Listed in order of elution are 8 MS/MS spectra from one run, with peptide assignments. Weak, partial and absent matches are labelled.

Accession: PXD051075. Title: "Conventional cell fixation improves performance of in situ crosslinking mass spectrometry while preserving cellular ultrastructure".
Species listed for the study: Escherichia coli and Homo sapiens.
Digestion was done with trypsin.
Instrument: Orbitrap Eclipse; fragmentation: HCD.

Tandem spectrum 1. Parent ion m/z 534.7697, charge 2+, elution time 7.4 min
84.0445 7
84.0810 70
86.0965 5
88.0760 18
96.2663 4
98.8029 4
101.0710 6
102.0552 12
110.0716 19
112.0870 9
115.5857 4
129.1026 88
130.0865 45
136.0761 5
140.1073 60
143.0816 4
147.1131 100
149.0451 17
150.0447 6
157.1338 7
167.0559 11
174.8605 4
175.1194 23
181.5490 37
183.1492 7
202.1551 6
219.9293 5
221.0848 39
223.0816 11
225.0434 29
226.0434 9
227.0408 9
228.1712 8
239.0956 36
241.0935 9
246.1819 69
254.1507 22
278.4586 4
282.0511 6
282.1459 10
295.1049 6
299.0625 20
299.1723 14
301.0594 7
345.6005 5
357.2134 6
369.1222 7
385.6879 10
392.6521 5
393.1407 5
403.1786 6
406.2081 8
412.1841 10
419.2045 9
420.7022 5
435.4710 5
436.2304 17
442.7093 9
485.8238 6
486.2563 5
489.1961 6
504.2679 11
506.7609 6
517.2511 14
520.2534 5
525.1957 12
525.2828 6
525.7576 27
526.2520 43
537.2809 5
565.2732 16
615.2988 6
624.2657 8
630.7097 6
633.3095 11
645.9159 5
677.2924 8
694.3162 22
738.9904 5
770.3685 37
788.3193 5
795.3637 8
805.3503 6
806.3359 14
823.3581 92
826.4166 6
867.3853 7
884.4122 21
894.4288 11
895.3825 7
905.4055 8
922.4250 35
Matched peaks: 147.11: y1+ +K; 246.18: y2+ +V; 504.27: y4+ +EE; 633.31: y5+ +E; 770.37: y6+ +H; 385.69: y6++; 884.41: y7+ +N; 442.71: y7++; 299.17: b2+ +K(prop)N; 436.23: b3+ +H; 565.27: b4+ +E; 694.32: b5+ +E; 823.36: b6+ +E; 412.18: b6++; 922.43: b7+ +V; 129.10: y1-H2O+; 130.09: y1-NH3+; 228.17: y2-H2O+; 357.21: y3-H2O+; 486.26: y4-H2O+; 615.30: y5-H2O+; 867.39: y7-NH3+; 282.15: b2-NH3+; 419.20: b3-NH3+; 677.29: b5-NH3+; 805.35: b6-H2O+; 806.34: b6-NH3+; 403.18: b6-H2O++; 905.41: b7-NH3+; 157.13: a1+; 537.28: a4+; 795.36: a6+; 894.43: a7+; 526.25: prec-NH3++; 525.20: internal HEEE; 84.04: immonium E-H2O; 84.08: immonium K-NH3; 102.06: immonium E; 110.07: immonium H
Call: K(prop)NHEEEVK (prob. 60%) or (prop)-KNHEEEVK (prob. 30%)
Same sequence; the site is what is uncertain.

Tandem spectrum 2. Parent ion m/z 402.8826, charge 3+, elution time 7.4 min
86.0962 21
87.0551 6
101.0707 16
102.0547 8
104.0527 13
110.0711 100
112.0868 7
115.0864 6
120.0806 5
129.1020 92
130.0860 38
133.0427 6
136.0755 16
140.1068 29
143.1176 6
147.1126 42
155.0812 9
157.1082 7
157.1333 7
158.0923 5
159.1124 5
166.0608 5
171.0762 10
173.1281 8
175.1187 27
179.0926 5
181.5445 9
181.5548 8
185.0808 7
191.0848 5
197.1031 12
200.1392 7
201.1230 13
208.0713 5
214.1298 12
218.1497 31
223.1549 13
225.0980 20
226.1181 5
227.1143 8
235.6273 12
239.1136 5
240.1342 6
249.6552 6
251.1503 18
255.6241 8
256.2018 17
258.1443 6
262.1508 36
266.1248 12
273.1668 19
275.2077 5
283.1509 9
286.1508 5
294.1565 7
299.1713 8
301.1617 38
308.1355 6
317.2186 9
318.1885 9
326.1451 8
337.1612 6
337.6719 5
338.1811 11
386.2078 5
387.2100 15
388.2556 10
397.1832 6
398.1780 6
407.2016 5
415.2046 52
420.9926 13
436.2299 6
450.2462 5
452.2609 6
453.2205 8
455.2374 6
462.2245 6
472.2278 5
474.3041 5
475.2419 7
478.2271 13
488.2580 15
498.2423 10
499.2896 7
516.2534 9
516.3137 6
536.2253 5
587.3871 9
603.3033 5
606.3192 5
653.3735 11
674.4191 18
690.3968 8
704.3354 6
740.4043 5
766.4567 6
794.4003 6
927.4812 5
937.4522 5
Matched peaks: 175.12: y1+ +R; 262.15: y2+ +S; 478.23: y4+ +TD; 606.32: y5+ +K; 794.40: y7+ +ST; 462.22: y8++ +E; 301.16: b5++; 157.11: y1-H2O+; 158.09: y1-NH3+; 453.22: y8-H2O++; 927.48: b8-H2O+; 157.13: a1+; 256.20: a2+; 102.05: immonium E; 112.09: immonium R-NH3
Call: K(prop)VESTKTDSR (prob. 35%)

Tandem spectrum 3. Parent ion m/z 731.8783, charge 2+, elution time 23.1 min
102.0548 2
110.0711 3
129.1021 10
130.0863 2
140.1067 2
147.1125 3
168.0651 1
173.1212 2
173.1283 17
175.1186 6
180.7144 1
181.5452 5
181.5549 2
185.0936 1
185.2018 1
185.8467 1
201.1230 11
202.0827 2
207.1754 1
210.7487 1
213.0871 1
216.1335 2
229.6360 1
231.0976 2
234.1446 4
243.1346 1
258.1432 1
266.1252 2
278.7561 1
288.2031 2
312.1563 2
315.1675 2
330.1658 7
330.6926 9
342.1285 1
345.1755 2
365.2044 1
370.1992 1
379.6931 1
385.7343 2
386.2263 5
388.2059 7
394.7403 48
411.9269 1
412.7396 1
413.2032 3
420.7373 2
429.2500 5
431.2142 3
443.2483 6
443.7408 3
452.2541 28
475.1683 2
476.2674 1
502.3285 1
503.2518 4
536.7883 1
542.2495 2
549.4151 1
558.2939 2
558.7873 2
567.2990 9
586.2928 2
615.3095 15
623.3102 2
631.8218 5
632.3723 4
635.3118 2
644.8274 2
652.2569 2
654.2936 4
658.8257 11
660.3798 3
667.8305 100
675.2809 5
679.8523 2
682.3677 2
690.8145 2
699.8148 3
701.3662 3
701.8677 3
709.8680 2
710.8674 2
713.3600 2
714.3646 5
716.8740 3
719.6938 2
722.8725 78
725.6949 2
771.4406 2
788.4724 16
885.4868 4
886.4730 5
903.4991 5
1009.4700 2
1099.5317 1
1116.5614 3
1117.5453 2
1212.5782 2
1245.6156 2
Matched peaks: 147.11: y1+ +K; 234.14: y2+ +S; 476.27: y4+ +LE; 632.37: y5+ +R; 788.47: y6+ +R; 394.74: y6++; 903.50: y7+ +N(deam); 452.25: y7++; 567.30: y9++ +TE; 631.82: y10++ +E; 201.12: b2+ +SL; 330.17: b3+ +E; 431.21: b4+ +T; 675.28: b6+ +EN(deam); 615.31: b10++; 658.83: b11++ +S; 129.10: y1-H2O+; 130.09: y1-NH3+; 216.13: y2-H2O+; 345.18: y3-H2O+; 771.44: y6-NH3+; 385.73: y6-H2O++; 386.23: y6-NH3++; 885.49: y7-H2O+; 886.47: y7-NH3+; 443.25: y7-H2O++; 443.74: y7-NH3++; 1116.56: y9-NH3+; 558.29: y9-H2O++; 558.79: y9-NH3++; 1245.62: y10-NH3+; 623.31: y10-NH3++; 679.85: y11-NH3++; 312.16: b3-H2O+; 413.20: b4-H2O+; 542.25: b5-H2O+; 1212.58: b10-NH3+; 173.13: a2+; 722.87: prec-H2O++; 213.09: internal ET-H2O; 231.10: internal ET; 243.13: internal LE; 475.17: internal ETEN(deam); 102.05: immonium E
Call: SLETEN(deam)RRLESK (prob. 99%)

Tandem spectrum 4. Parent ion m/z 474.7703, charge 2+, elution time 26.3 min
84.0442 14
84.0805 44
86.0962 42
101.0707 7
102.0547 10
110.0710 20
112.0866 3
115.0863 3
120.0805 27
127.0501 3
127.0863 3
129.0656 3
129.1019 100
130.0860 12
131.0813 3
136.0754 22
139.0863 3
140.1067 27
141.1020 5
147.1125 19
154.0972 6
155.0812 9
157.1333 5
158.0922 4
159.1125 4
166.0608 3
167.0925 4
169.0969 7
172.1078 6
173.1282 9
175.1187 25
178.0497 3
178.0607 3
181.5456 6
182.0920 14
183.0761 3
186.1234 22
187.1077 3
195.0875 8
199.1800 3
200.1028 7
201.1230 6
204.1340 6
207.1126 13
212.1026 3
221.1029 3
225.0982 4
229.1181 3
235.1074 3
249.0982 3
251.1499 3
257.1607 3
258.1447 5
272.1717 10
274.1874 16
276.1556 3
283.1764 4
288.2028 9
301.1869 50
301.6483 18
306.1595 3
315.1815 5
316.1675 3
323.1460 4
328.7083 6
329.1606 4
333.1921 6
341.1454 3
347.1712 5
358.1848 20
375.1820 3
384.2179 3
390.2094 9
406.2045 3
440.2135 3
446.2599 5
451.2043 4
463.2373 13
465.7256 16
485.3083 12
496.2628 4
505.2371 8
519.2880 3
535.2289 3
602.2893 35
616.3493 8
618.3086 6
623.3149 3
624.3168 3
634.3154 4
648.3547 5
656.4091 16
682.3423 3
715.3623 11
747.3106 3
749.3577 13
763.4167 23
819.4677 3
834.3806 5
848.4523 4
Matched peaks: 147.11: y1+ +K; 204.13: y2+ +G; 301.19: y3+ +P; 485.31: y4+ +K(prop); 616.35: y5+ +M; 763.42: y6+ +F; 446.26: y7++ +K; 186.12: b2+ +GK; 333.19: b3+ +F; 648.35: b5+ +MK(prop); 129.10: y1-H2O+; 130.09: y1-NH3+; 187.11: y2-NH3+; 283.18: y3-H2O+; 169.10: b2-NH3+; 315.18: b3-H2O+; 316.17: b3-NH3+; 463.24: internal FMK(prop); 84.08: immonium K-NH3; 120.08: immonium F
Call: GKFMK(prop)PGK (prob. 90%)

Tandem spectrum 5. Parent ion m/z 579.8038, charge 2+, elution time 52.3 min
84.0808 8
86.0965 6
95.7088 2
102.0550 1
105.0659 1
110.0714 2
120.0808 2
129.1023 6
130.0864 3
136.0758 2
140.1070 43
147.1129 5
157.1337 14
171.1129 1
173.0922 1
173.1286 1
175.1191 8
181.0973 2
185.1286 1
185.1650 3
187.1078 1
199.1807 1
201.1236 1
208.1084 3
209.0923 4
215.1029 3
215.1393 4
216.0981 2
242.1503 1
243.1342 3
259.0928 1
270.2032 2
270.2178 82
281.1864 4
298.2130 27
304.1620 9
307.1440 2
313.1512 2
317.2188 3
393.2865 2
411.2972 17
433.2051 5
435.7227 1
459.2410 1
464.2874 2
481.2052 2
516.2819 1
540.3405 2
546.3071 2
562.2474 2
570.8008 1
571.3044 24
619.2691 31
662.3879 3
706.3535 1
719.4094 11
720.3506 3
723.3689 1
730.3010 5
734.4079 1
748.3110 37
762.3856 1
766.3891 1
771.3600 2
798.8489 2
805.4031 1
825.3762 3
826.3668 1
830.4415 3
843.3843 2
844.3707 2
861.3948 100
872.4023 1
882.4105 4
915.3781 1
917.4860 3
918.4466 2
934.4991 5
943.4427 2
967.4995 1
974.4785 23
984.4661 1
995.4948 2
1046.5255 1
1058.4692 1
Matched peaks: 175.12: y1+ +R; 304.16: y2+ +E; 433.21: y3+ +E; 562.25: y4+ +E; 619.27: y5+ +G; 748.31: y6+ +E; 861.39: y7+ +L; 974.48: y8+ +L; 298.21: b2+ +K(prop)L; 411.30: b3+ +L; 540.34: b4+ +E; 730.30: y6-H2O+; 843.38: y7-H2O+; 844.37: y7-NH3+; 281.19: b2-NH3+; 393.29: b3-H2O+; 157.13: a1+; 270.22: a2+; 570.80: prec-H2O++; 215.14: internal LE-CO; 243.13: internal LE; 259.09: internal EE; 86.10: immonium L/I; 102.06: immonium E
Call: K(prop)LLEGEEER (prob. 90%)

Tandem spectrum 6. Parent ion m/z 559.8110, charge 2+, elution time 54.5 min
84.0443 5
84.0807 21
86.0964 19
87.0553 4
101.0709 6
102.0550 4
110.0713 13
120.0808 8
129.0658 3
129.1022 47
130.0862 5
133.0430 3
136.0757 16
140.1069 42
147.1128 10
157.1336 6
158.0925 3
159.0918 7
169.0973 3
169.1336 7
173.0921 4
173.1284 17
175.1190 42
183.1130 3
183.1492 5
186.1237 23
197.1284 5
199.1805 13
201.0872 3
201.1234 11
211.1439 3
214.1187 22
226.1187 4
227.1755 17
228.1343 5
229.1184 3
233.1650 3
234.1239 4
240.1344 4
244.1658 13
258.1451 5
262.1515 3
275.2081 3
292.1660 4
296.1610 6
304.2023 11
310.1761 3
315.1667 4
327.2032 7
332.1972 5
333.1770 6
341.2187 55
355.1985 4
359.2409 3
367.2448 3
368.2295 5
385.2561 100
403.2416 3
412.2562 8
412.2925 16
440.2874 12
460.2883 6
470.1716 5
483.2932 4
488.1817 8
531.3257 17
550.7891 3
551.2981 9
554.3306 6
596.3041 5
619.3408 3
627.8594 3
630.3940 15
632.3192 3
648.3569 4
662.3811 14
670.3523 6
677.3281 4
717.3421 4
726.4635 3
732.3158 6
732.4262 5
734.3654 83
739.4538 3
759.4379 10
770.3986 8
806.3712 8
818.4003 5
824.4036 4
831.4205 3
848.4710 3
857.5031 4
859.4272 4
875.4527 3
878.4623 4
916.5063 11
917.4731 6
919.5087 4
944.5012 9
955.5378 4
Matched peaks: 175.12: y1+ +R; 385.26: y3+ +PI; 332.20: b2+ +K(prop)F; 619.34: b4+ +MR; 310.18: b4++; 734.37: b5+ +D; 831.42: b6+ +P; 944.50: b7+ +I; 158.09: y1-NH3+; 367.24: y3-H2O+; 368.23: y3-NH3+; 770.40: y6-NH3+; 917.47: y7-NH3+; 315.17: b2-NH3+; 717.34: b5-NH3+; 157.13: a1+; 304.20: a2+; 916.51: a7+; 551.30: prec-NH3++; 86.10: immonium L/I; 120.08: immonium F
Call: K(prop)FMRDPIR (prob. 90%)

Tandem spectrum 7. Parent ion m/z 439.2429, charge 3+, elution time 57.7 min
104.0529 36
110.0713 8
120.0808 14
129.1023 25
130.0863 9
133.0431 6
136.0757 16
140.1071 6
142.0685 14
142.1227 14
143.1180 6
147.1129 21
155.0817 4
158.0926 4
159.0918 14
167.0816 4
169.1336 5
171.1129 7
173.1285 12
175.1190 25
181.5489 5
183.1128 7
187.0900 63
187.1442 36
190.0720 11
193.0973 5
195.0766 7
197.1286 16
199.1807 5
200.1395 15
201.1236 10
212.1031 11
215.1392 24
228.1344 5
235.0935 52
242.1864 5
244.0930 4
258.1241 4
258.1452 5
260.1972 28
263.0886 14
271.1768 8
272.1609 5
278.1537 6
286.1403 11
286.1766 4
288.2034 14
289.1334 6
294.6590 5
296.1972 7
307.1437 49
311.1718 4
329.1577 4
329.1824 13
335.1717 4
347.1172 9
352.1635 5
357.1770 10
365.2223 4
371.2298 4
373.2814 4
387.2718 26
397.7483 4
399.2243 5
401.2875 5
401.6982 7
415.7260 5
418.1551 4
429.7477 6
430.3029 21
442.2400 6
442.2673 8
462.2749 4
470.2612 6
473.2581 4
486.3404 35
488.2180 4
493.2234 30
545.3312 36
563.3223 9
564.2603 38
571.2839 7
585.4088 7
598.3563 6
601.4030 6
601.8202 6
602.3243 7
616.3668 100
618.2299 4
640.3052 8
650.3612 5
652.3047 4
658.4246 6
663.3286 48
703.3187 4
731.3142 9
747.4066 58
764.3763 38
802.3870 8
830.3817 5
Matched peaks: 175.12: y1+ +R; 288.20: y2+ +I; 387.27: y3+ +V; 486.34: y4+ +V; 585.41: y5+ +V; 601.82: y10++; 171.11: b2+ +IG; 442.24: b4+ +RN(deam); 571.28: b5+ +E; 731.31: b6+ +C(cam); 830.38: b7+ +V; 158.09: y1-NH3+; 271.18: y2-NH3+; 143.12: a2+; 703.32: a6+; 802.39: a7+; 133.04: immonium C(cam); 602.32: y10++ M+1
Call: IGRN(deam)EC(cam)VVVIR (prob. 90%)

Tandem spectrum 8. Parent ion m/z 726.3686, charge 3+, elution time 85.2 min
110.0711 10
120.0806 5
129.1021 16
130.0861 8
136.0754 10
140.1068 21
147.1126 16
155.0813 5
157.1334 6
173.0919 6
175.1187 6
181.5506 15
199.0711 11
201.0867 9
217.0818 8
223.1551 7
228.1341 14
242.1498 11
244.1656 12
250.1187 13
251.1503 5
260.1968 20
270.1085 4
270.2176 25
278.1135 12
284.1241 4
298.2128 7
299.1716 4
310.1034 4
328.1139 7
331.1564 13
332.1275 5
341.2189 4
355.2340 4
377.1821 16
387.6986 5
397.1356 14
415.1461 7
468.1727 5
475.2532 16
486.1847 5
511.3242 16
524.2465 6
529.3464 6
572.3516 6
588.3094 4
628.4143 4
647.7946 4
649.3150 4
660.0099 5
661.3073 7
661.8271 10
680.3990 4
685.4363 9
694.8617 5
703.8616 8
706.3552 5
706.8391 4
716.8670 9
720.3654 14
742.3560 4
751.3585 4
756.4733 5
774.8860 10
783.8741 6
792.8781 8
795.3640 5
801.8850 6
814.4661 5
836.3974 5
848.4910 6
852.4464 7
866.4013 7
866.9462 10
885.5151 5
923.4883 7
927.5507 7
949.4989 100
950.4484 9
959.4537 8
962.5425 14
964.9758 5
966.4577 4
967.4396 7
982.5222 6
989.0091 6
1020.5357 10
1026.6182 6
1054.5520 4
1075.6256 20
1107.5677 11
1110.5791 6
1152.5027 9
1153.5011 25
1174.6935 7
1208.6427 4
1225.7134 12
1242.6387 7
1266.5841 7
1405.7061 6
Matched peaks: 147.11: y1+ +K; 260.20: y2+ +I; 706.36: y12++; 774.89: y13++ +H; 866.95: y14++ +K(prop); 923.49: y15++ +L; 989.01: y16++ +M; 201.09: b2+ +EA; 332.13: b3+ +M; 751.36: b12++; 801.89: b13++ +T; 959.45: b16++ +LSD; 129.10: y1-H2O+; 130.09: y1-NH3+; 706.84: b11-H2O++; 742.36: b12-H2O++; 792.88: b13-H2O++; 950.45: b16-H2O++; 173.09: a2+; 720.37: prec-H2O+++; 110.07: immonium H; 136.08: immonium Y
Call: EAMLK(prop)HRDYETATLSDIK (prob. 90%)